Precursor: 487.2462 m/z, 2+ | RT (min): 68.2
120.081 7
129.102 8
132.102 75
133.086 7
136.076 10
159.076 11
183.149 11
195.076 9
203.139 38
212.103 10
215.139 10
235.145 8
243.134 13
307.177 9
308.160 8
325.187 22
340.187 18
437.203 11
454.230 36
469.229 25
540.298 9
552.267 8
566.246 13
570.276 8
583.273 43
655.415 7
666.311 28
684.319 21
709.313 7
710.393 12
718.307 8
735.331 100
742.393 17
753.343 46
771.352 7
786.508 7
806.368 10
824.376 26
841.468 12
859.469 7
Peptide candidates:
- NPLEETSAL (high, 99%)
Molecular formula: C41H68N10O17 | Calculated mass: 972.4764 Da | Explained intensity: 66% | Protein: Mucin-20 (MUC20, Q8N307) | Position in protein: 528-536 | Species: Homo sapiens
Explained peaks: y(1) at 132.10 | y(2) at 203.14 | b(2) at 212.10 | b(3) at 325.19 | b(4) at 454.23 | b(5) at 583.27 | b(6) at 684.32 | b(7) at 771.35 | b(2)-NH3 at 195.08 | b(3)-H2O at 307.18 | b(3)-NH3 at 308.16 | b(4)-NH3 at 437.20 | b(5)-NH3 at 566.25 | b(6)-H2O at 666.31 | b(7)-H2O at 753.34 | b(8)-H2O at 824.38 | internal SA at 159.08 | internal LE-CO at 215.14 | internal LE at 243.13 | internal PLE at 340.19 | internal PLEE at 469.23 | internal PLEET at 570.28

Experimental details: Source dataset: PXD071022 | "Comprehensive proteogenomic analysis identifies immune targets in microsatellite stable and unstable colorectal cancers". Species sampled: Homo sapiens. Enzyme: none (no digestion step). Acquisition instrument: Orbitrap Ascend.